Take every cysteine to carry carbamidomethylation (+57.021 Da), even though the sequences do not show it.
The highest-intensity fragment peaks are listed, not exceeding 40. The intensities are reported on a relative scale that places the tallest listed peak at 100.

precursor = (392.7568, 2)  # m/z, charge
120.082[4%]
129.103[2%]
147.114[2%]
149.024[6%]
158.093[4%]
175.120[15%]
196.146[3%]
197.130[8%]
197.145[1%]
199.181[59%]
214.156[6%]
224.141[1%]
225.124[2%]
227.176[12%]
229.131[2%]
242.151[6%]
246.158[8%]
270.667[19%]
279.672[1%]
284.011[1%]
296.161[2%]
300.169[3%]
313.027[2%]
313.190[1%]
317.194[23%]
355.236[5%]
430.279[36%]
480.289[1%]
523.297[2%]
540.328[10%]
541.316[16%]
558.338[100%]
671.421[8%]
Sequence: LIQIAAR (99%)
Modified residues: none
Calculated monoisotopic mass: 783.4967 Da
Matched intensity: 82%
Bond coverage: 6 of 6
Source protein: Heterogeneous nuclear ribonucleoprotein U-like protein 1 (HNRNPUL1, Q9BUJ2)
Protein positions: 491-497
Taxon: Homo sapiens
Fragment assignments: 175.120: y1, 246.158: y2, 317.194: y3, 430.279: y4, 558.338: y5, 279.672: y5++, 671.421: y6, 227.176: b2, 355.236: b3, 158.093: y1-NH3, 229.131: y2-NH3, 300.169: y3-NH3, 541.316: y5-NH3, 199.181: a2, 214.156: int. IQ-CO, 242.151: int. IQ, 313.190: int. QIA

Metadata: Taxonomy: Homo sapiens. The proteins underwent trypsin digestion. Fragmented by HCD.